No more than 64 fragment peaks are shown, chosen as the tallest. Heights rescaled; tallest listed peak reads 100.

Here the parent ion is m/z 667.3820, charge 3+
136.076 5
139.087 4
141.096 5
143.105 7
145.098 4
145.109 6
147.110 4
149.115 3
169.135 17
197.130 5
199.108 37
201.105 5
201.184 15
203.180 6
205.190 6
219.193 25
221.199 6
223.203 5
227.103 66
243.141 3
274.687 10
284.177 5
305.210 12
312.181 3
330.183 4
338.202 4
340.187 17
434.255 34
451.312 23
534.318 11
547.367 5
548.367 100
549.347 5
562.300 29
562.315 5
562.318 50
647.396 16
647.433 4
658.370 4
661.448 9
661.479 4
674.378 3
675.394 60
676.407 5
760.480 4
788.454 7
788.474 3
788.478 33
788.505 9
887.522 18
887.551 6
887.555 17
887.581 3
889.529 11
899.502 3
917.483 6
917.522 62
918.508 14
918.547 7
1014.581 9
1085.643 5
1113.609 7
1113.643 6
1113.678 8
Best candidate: [iTRAQ8plex]-EQLLEPVPELPK[iTRAQ8plex]
Reliability: confident
Other candidates: none in contention
Chemical formula: C78[13C]14H154N20[15N]2O26; Bonds covered: 10 of 11; Source protein: Alpha-1,4 glucan phosphorylase (Ahy_A10g047551, A0A445B2U3); Location: 568-579; Protein's organism: Arachis hypogaea
Ions assigned:
451.312	y1+
548.367	y2+
274.687	y2++
661.448	y3+
887.551	y5+
434.255	b1+
562.315	b2+
675.394	b3+
788.478	b4+
917.522	b5+
1014.581	b6+
1113.643	b7+
658.370	b3-NH3+
899.502	b5-H2O+
534.318	a2+
647.396	a3+
760.480	a4+
889.529	a5+
1085.643	a7+
169.135	int. PV-CO
197.130	int. PV
199.108	int. EP-CO
227.103	int. EP
340.187	int. LEP
305.210	cleaved tag
676.407	b3+ iso1

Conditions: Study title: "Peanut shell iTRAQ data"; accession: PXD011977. The biological source of the sample is Arachis hypogaea. Experimental condition: run type: fraction series; material: shell; extract: high-pH reversed-phase peptide fraction; itraq channels: mixed treatment conditions. Protein cleavage by trypsin. Which instrument? TripleTOF 5600.